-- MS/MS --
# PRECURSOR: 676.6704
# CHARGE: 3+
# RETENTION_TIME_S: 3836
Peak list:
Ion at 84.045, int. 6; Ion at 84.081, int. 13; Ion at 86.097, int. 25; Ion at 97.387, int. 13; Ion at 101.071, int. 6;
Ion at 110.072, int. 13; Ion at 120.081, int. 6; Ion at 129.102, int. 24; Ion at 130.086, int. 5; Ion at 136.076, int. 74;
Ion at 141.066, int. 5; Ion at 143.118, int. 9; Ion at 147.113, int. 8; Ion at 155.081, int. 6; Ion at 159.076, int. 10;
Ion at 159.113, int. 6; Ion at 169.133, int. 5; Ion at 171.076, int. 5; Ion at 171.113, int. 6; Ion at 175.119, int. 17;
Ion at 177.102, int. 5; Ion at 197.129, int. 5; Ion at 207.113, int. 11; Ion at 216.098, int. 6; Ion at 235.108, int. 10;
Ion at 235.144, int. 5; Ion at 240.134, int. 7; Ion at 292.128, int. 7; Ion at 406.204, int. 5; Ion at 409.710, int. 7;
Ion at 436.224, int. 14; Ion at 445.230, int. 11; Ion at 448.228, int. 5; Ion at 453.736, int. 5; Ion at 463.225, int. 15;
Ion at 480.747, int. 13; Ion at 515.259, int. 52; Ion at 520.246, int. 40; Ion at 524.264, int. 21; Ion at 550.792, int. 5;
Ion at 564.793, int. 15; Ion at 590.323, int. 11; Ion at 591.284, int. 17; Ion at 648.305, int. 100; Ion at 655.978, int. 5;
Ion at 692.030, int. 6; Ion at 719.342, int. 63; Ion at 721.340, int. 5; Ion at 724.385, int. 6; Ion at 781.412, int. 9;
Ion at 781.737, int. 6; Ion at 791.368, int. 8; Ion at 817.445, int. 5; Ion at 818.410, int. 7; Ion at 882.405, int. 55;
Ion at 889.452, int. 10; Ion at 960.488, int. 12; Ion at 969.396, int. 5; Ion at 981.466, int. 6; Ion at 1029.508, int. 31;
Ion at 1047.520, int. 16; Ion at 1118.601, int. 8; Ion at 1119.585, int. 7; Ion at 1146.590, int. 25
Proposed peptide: YGARPVSSAASVYAGAGGSGSR
Confidence: 99%
Competing matches: none close
Formula: C85H134N28O30; Calculated mass: 2026.9821 Da; Bond coverage: 14 of 21; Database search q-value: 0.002; From protein: Keratin, type I cytoskeletal 18 (KRT18, P05783); Protein positions: 24-45; Observed mass: 2026.989 Da; Peptide ends: one end was not made by the enzyme
Ions assigned: imm(Y) 136.076 | internal SA-H2O 141.066 | internal SA 159.076 | internal PV-CO 169.133 | y1 175.119 | internal PV 197.129 | internal YA-CO 207.113 | internal YA 235.108 | b3 292.128 | y4 406.204 | b8(2+) 409.710 | b9-H2O(2+) 436.224 | b9(2+) 445.230 | b4 448.228 | y5 463.225 | b10(2+) 480.747 | b11-H2O(2+) 515.259 | y6 520.246 | b11(2+) 524.264 | b12-H2O(2+) 564.793 | y7 591.284 | y8 648.305 | y9 719.342 | b8 818.410 | y10 882.405 | b9 889.452 | b10 960.488 | y11 981.466 | b11-H2O 1029.508 | b11 1047.520 | a12 1118.601 | b12 1146.590

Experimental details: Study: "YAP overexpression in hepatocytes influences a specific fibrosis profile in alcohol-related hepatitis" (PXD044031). Material from Homo sapiens was analysed. Recorded for this sample: material: liver tissue; extract: insoluble fraction (RIPA pellet re-extraction). Protein cleavage by trypsin. Spectra were recorded on Q Exactive Plus using HCD fragmentation.